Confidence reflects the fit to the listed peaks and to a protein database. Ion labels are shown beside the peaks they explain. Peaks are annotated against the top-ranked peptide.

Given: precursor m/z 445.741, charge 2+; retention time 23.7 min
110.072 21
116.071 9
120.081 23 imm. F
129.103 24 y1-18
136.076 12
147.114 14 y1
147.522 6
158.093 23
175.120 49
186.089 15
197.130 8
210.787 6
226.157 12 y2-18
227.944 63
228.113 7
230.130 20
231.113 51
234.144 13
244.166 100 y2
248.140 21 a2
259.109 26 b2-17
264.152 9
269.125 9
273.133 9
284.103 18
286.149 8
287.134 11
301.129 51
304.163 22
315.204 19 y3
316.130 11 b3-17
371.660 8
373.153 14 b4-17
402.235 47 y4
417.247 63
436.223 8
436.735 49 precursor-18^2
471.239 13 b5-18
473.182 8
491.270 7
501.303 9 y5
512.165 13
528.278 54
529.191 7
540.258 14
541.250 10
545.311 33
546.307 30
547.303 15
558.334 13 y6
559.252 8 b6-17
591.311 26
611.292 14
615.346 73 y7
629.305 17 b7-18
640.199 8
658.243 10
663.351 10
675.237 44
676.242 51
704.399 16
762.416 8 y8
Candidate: QFGGVSAPK
Assignment confidence: high, 99%
Modified residues: none
Formula: C40H63N11O12
Share of listed intensity explained: 36%
Backbone bonds with an ion: 8 of 8
Precursor neutral mass: 889.467 Da

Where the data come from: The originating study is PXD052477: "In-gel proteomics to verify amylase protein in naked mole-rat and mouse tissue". Organisms in this study: Mus musculus and Heterocephalus glaber. Sample conditions: extract: in-gel tryptic digest. Proteolytic enzyme: trypsin. Acquired on Orbitrap Exploris 480 with HCD.